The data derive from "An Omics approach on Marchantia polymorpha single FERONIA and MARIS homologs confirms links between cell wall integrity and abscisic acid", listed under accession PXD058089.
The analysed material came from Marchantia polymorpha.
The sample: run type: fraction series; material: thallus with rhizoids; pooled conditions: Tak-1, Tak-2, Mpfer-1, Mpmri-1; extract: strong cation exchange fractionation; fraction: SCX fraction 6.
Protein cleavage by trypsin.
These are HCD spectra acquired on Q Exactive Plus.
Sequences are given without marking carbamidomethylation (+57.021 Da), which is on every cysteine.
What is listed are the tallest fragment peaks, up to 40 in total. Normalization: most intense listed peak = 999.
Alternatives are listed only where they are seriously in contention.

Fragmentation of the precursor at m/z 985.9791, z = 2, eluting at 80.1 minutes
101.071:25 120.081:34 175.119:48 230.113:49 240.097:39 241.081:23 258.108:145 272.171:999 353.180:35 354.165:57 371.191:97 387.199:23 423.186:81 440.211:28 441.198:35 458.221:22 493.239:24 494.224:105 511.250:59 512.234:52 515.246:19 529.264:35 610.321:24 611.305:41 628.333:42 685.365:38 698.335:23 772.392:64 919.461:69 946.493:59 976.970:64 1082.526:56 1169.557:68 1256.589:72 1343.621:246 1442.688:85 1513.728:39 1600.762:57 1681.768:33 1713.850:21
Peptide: QELSAVSSSYFSGQLDPR
Reliability: 99%
PTMs: none | Elemental formula: C85H131N23O31 | Calculated mass: 1969.9381 Da | Mass error: +2.8 ppm | Intensity explained: 91% | Bonds covered: 15 of 17 | Observed mass: 1969.944 Da | Residues the ladder does not order: Q1-E2, Q14-L15
Peak annotations: 272.171 -> y2+; 1343.621 -> b13+; 258.108 -> b2+; 371.191 -> b3+; 1442.688 -> y13+; 1256.589 -> y11+; 919.461 -> y8+; 1169.557 -> y10+; 772.392 -> y7+; 976.970 -> parent-H2O++; 511.250 -> b5-H2O+; 354.165 -> b3-NH3+; 1600.762 -> y15+; 1082.526 -> y9+; 512.234 -> b5-NH3+; 230.113 -> a2+; 175.119 -> y1+; 628.333 -> b6+; 611.305 -> b6-NH3+; 240.097 -> b2-H2O+; 1513.728 -> y14+; 685.365 -> y6+; 529.264 -> b5+; 441.198 -> b4-NH3+; 353.180 -> b3-H2O+; 120.081 -> Imm-F; 1681.768 -> b16-H2O+; 440.211 -> b4-H2O+; 101.071 -> a1+; 610.321 -> b6-H2O+; 698.335 -> b7-NH3+; 387.199 -> y3+; 241.081 -> b2-NH3+; 458.221 -> b4+; 1713.850 -> y16+